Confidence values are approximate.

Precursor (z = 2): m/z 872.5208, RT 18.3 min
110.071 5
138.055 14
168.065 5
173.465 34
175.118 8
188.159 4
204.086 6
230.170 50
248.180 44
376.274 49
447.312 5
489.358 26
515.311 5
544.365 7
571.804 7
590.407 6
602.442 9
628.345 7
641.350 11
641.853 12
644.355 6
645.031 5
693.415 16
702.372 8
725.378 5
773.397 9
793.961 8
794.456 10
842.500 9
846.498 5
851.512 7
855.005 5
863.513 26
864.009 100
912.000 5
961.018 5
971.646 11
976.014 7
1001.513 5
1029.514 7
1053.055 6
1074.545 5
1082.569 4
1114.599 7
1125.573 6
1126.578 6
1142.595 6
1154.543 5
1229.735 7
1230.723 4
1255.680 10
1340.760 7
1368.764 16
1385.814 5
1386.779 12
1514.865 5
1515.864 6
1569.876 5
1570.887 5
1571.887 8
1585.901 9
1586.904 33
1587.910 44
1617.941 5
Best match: (+229.16)-EREEQQLLLK(+229.16)
Probability: 0.99
Mods: a TMT 6/10/11-plex tag on the N-terminus and a TMT 6/10/11-plex tag on K10
Theoretical neutral mass: 1743.0296 Da
Precursor mass error: -1.5 ppm
Cleavages seen: 8 of 9
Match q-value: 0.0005
From protein: Uncharacterized protein (CTHT_0003030, G0RZI0)
Organism: Chaetomium thermophilum
Order taken from the database: none
Labelled peaks: intact tag = 230.170; y1 = 376.274; y2 = 489.358; b2 = 515.311; b7²⁺ = 571.804; y3 = 602.442; b8²⁺ = 628.345; b3 = 644.355; y9²⁺ = 693.415; b4 = 773.397; precursor-H2O²⁺ = 863.513; precursor-NH3²⁺ = 864.009; y6 = 971.646; a6 = 1001.513; b6 = 1029.514; a7 = 1114.599; b7-NH3 = 1125.573; b7-NH3 M+1 = 1126.578; b7 = 1142.595; y8 = 1229.735; b8 = 1255.680; b9 = 1368.764

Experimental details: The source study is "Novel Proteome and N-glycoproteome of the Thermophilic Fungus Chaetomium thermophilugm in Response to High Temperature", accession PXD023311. The biological material was derived from Thermochaetoides thermophila. The sample: strain: CGMCC 3.17990; material: mycelium; medium: CCM medium; time: 3 days growth; temperature: 30, 50 and 55 °C mixed in one TMT set; fraction: 12. Cleaved with trypsin. Instrument: Q Exactive Plus (fragmentation by HCD).